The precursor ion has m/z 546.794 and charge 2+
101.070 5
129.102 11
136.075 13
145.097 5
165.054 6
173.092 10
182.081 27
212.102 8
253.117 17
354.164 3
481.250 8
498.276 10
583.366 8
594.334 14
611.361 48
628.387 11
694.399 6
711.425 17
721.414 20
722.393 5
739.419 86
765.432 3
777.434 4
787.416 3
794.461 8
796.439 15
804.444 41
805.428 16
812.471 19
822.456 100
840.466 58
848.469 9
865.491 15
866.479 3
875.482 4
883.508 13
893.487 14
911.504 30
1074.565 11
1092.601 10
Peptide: QARAALQTAY (confidence 99%)
Molecular formula: C47H77N15O15
Theoretical neutral mass: 1091.5724 Da
Explained intensity: 74%
Backbone bonds with an ion: 6 of 9
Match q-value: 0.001
Protein match: Zinc finger protein 106 (ZNF106, Q9H2Y7)
Measured neutral mass: 1091.573 Da
Order not fixed by the main ion series: Q1-A2, R3-A5
Peak annotations:
- a1, 101.070
- imm. Y, 136.075
- internal TA-CO, 145.097
- internal TA, 173.092
- y1, 182.081
- y2, 253.117
- y3, 354.164
- b5-NH3, 481.250
- b5, 498.276
- a6, 583.366
- b6-NH3, 594.334
- b6, 611.361
- a7, 711.425
- b7-H2O, 721.414
- b7-NH3, 722.393
- b7, 739.419
- a8, 812.471
- b8-H2O, 822.456
- b8, 840.466
- a9, 883.508
- y8, 893.487
- b9, 911.504

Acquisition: Conditions of this sample: organism: Homo sapiens infected with Mycobacterium bovis BCG; strain: THP-1; material: macrophage-like cells (PMA-differentiated); treatment: infection with BCG-GFP; extract: HLA class I-bound peptides (W6/32 immunoprecipitation); fraction: pooled even HPLC fractions. The peptides were not produced by a protease digestion step. Acquisition instrument: Orbitrap Fusion Lumos.